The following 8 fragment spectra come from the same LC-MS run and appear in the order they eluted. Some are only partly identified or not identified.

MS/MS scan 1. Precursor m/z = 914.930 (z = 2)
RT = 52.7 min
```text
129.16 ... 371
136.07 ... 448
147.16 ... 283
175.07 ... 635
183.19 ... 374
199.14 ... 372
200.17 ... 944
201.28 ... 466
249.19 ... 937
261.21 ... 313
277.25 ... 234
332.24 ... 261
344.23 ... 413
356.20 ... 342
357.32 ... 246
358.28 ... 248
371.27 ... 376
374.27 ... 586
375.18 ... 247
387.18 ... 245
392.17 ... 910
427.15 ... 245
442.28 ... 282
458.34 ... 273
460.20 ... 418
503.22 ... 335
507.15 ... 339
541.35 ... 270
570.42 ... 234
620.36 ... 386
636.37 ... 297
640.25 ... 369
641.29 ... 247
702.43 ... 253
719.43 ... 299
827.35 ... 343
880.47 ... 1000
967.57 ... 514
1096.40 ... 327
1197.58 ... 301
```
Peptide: AQMEATELQWHEAQR isolated at M+1
Certainty: fairly high
Lower-ranked matches: none close
Intensity explained: 27%; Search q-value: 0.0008
Assigned peaks:
175.07  y1
374.27  y3
503.22  y4
640.25  y5
200.17  b2
460.20  b4
827.35  b14++
356.20  y3-H2O
442.28  b4-H2O

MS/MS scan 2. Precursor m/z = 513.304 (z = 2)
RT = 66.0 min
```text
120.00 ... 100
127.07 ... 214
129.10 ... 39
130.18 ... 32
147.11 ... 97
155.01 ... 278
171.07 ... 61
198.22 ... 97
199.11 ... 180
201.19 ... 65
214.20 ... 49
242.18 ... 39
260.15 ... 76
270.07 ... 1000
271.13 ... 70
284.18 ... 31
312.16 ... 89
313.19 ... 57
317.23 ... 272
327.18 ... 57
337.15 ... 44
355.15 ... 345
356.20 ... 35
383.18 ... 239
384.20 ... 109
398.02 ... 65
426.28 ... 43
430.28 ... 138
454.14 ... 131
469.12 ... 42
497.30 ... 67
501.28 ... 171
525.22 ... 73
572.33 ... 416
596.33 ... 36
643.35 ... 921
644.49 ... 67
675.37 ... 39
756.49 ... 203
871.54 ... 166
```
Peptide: [Delta:H(2)C(2)]-AGDIAAAIGLK
Certainty: fairly high
Lower-ranked matches: none close
Intensity explained: 80%; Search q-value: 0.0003
Assigned peaks:
147.11  y1
260.15  y2
317.23  y3
430.28  y4
501.28  y5
572.33  y6
643.35  y7
756.49  y8
871.54  y9
155.01  b2
270.07  b3
383.18  b4
454.14  b5
525.22  b6
596.33  b7
129.10  y1-H2O
127.07  a2
355.15  a4
426.28  a5
497.30  a6
644.49  y7 13C

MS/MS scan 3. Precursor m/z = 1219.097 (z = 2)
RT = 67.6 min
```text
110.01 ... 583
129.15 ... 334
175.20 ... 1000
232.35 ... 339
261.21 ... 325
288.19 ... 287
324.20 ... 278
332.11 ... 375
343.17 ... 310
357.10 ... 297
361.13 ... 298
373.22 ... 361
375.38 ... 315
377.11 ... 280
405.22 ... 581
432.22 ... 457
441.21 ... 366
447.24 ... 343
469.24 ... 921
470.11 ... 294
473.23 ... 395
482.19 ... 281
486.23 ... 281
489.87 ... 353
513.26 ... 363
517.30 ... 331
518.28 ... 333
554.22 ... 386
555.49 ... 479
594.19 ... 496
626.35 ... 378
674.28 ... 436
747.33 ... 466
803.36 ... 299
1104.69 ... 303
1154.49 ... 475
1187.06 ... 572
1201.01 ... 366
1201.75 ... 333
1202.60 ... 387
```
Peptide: IM[Oxidation]AHIQTIADGDLTHEIEAEGR isolated at M+1
Certainty: fairly high
Lower-ranked matches: none close
Intensity explained: 36%; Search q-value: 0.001
Assigned peaks:
175.20  y1
232.35  y2
361.13  y3
432.22  y4
674.28  y6
803.36  y7
1154.49  y10
261.21  b2
332.11  b3
469.24  b4
110.01  immonium H
470.11  b4 13C

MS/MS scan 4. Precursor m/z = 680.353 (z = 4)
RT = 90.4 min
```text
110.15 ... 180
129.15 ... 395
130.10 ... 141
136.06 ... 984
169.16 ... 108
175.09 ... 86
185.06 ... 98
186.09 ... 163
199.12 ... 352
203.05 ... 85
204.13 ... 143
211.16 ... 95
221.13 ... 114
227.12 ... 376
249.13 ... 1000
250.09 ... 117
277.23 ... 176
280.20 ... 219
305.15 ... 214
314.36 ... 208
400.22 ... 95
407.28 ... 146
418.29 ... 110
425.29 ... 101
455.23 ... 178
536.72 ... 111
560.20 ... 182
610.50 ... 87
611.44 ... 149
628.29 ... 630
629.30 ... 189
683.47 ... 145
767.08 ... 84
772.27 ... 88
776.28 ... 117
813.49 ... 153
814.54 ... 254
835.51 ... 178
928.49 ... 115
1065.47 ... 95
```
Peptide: YLPESMDIVHYVDNLDGKPLLTGK isolated at M+1
Certainty: fairly high
Lower-ranked matches: none close
Intensity explained: 63%; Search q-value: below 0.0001
Assigned peaks:
204.13  y2
305.15  y3
418.29  y4
628.29  y6
813.49  y8
407.28  y8++
928.49  y9
767.08  y14++
835.51  y15++
814.54  y22+++
277.23  b2
129.15  y1-H2O
186.09  y2-H2O
400.22  y4-H2O
611.44  y6-NH3
249.13  a2
110.15  immonium H
136.06  immonium Y
629.30  y6 13C

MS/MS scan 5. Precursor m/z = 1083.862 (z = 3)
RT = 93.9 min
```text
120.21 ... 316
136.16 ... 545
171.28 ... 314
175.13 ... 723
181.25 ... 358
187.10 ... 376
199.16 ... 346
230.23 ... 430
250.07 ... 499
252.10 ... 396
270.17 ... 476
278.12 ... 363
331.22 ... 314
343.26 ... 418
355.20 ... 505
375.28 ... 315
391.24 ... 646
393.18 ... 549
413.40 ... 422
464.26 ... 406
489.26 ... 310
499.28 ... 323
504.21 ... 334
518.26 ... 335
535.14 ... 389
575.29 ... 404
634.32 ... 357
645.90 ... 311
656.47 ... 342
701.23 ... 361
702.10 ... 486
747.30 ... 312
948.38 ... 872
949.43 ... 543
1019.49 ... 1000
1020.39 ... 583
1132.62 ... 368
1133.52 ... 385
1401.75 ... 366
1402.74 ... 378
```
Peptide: NYDAAVLAAGHC[Carbamidomethyl]GFGLGATPTAIANMQAITDR isolated at M+2
Certainty: fairly high
Lower-ranked matches: none close
Intensity explained: 57%; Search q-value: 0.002
Assigned peaks:
175.13  y1
391.24  y3
504.21  y4
575.29  y5
948.38  y8
1019.49  y9
1132.62  y10
1401.75  y13
278.12  b2
393.18  b3
464.26  b4
535.14  b5
634.32  b6
747.30  b7
250.07  a2
120.21  immonium F
136.16  immonium Y
949.43  y8 13C
1020.39  y9 13C
1402.74  y13 13C

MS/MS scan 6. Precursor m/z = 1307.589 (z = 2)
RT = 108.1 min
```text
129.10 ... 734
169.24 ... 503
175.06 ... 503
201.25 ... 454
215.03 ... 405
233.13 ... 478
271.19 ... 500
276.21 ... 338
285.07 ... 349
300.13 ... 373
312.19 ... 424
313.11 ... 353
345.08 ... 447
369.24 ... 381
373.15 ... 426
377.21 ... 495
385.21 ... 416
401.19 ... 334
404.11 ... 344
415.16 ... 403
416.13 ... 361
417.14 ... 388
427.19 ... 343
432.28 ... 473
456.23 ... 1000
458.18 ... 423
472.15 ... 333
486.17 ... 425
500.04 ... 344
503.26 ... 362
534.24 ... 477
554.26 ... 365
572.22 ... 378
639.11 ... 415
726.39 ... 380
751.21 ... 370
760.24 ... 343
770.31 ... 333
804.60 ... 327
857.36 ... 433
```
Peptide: GADMGASFGAGASATLFGSSGSGNFMTR isolated at M+2
Certainty: low
Lower-ranked matches: none close
Assigned peaks:
175.06  y1
276.21  y2
554.26  y4
129.10  b2
432.28  b5
503.26  b6
572.22  b7-H2O

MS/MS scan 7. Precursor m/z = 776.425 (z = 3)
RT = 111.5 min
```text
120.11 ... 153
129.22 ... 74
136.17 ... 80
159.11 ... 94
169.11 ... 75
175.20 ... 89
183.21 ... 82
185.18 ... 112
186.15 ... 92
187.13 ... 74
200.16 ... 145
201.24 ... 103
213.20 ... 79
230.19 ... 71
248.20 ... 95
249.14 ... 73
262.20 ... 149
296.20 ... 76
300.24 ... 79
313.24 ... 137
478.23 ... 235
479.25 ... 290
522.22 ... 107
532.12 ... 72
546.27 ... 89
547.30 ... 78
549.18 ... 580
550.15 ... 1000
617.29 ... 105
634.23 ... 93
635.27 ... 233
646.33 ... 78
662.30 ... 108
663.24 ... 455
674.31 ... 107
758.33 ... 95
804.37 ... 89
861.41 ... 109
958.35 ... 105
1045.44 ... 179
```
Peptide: QAIVAEVSEVAK[Carbamidomethyl]GALSAVVADSR
Certainty: very low
Lower-ranked matches: none close
Assigned peaks:
175.20  y1
262.20  y2
646.33  y6
804.37  y8
1045.44  y11
200.16  b2
313.24  b3
549.18  b11++
183.21  b2-NH3
296.20  b3-NH3

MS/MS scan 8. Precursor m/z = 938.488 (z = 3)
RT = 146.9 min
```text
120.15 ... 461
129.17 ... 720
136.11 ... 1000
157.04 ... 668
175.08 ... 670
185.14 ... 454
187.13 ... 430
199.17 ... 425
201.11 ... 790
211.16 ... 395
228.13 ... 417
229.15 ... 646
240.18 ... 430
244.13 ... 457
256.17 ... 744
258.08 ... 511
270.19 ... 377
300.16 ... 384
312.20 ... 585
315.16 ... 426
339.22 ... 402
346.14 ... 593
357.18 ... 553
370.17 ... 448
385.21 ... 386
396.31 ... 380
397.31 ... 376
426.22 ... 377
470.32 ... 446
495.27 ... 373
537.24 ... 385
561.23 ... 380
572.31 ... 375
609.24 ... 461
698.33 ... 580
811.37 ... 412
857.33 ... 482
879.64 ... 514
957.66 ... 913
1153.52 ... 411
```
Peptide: GVVETSLNVGVVTMSDANVEIHC[Carbamidomethyl]LIR isolated at M+1
Certainty: fairly high
Lower-ranked matches: none close
Intensity explained: 36%; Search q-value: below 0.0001
Assigned peaks:
175.08  y1
561.23  y4
698.33  y5
811.37  y6
1153.52  y9
879.64  y15++
957.66  y17++
157.04  b2
256.17  b3
385.21  b4
270.19  y2-H2O
129.17  a2
228.13  a3

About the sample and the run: Sample organism: Salmonella phage SPN3US. Sample conditions: material: cells; medium: M9CA medium with glucose. Protein cleavage by trypsin. Instrument | Orbitrap Fusion Lumos. Fragment m/z values are accurate only to about 0.5.